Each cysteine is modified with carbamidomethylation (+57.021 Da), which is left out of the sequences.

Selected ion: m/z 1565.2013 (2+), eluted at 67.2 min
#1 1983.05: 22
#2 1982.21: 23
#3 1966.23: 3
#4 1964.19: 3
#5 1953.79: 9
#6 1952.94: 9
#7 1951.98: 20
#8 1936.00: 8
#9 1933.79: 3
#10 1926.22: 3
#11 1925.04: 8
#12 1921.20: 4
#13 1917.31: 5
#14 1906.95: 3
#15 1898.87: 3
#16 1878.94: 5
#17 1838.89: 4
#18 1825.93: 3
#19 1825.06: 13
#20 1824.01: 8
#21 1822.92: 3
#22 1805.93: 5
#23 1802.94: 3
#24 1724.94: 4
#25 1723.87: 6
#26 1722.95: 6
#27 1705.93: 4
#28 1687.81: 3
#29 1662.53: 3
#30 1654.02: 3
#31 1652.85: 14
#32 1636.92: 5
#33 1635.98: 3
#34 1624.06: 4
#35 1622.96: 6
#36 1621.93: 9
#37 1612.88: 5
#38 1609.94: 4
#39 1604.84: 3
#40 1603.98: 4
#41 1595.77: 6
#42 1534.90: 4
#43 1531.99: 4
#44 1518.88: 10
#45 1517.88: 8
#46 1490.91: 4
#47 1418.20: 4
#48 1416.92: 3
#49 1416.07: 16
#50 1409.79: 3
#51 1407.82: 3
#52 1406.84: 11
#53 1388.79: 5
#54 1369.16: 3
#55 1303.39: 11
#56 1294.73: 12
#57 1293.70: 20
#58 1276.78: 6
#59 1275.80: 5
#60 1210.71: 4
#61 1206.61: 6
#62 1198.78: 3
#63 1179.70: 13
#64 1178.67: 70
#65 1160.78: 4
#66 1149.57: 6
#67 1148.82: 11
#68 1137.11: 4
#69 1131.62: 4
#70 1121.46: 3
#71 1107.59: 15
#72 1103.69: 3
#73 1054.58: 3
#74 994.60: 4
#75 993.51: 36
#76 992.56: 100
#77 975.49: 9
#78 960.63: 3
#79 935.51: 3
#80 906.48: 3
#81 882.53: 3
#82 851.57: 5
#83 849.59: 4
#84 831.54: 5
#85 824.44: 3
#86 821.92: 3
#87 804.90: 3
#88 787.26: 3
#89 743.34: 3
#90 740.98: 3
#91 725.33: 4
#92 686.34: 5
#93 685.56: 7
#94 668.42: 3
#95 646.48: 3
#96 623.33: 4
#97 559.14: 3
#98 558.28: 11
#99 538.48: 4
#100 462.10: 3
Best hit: NGQPESEDKYGTTTSQLDADGSYFLYSR
Assignment confidence: confident
Runners-up: none
Modified residues: none
Elemental formula: C134H197N35O52
Calculated mass: 3128.3847 Da
Precursor error: +1.1 ppm
Matched intensity: 64%
Annotation:
538.48,y4
668.42,y5-NH3
685.56,y5
725.33,b7-NH3
831.54,y6-NH3
935.51,y7
975.49,y8-NH3
992.56,y8
993.51,y8 M+1
1107.59,y9
1131.62,b10-NH3
1178.67,y10
1179.70,y10 M+1
1276.78,y11-NH3
1293.70,y11
1294.73,y11 M+1
1388.79,y12-H2O
1406.84,y12
1416.07,y25++
1517.88,y13-NH3
1518.88,y13-NH3 M+1
1534.90,y13
1595.77,b15
1621.93,y14
1622.96,y14 M+1
1722.95,y15
1723.87,b16
1724.94,b16 M+1
1805.93,y16-H2O
1824.01,y16
1906.95,y17-H2O
1925.04,y17
1926.22,y17 M+1
1951.98,b18
1952.94,b18 M+1
1982.21,y18
1983.05,y18 M+1

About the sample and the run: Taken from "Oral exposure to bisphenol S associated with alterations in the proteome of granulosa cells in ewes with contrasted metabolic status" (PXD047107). The sample comes from Ovis aries. Recorded for this sample: strain: Ile-de-France; material: granulosa cells from preovulatory follicles; fraction: gel band 2. Enzyme used for proteolysis: trypsin. Instrument for these spectra: LTQ Orbitrap Velos. Fragment tolerance: 0.5 m/z.